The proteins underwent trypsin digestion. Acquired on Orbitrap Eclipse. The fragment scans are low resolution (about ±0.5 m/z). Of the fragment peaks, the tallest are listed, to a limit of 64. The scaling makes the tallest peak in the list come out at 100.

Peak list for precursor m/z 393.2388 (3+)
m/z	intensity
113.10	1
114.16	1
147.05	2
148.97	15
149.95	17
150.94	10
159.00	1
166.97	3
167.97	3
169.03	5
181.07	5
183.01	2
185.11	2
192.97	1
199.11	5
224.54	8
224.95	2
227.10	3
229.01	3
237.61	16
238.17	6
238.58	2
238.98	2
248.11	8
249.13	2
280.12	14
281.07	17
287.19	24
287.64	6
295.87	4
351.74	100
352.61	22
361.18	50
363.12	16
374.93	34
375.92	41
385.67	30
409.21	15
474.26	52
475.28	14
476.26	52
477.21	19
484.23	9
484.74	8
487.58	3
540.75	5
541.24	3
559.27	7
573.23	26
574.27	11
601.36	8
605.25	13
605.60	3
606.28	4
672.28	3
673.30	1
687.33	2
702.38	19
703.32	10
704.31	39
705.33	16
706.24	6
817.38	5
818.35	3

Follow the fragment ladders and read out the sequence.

With a charge of 3+, the precursor at m/z 393.2388 amounts to 1176.695 Da as a neutral molecule.

y ions, from the C-terminus, starting at water plus a proton (19.018):
y1 147.05: +128.03 = K/Q
y2 248.11: +101.06 = T
y3 361.18: +113.07 = L/I
y4 474.26: +113.08 = L/I
y5 605.25: +130.99 = M
y6 702.38: +97.13 = P
Delta mass, final y ion to intact peptide (MH+): 475.32 = a gap, left open

b series, reading in from the N-terminus, initial value a proton (1.007):
b 363.12: +362.11 = a gap, left open
b 476.26: +113.14 = L/I
b 573.23: +96.97 = P
b 704.31: +131.08 = M
b 817.38: +113.07 = L/I
Step from the last b ion to MH+ less water: 342.31 = tentatively R + W, order unknown

What the steps support is [gap 362.11]LPMLLT(K/Q); they leave the rest open. L is written for L/I.

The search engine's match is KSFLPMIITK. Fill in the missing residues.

The gap of 362.11 is KSF, calculated 362.195.
Its calculated mass is 1176.694 Da, and the precursor gives 1176.695.

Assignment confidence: 99%
Marked peaks: y(1) 147.05, y(3)^2 181.07, b(2)-NH3 199.11, y(4)^2 237.61, y(2) 248.11, b(5)^2 287.19, y(6)^2 351.74, y(3) 361.18, b(3) 363.12, b(7)^2 409.21, y(4) 474.26, y(4) iso1 475.28, b(4) 476.26, b(4) iso1 477.21, b(5) 573.23, b(5) iso1 574.27, y(5) 605.25, y(6) 702.38, y(6) iso1 703.32, b(6) 704.31, b(6) iso1 705.33, b(7) 817.38, b(7) iso1 818.35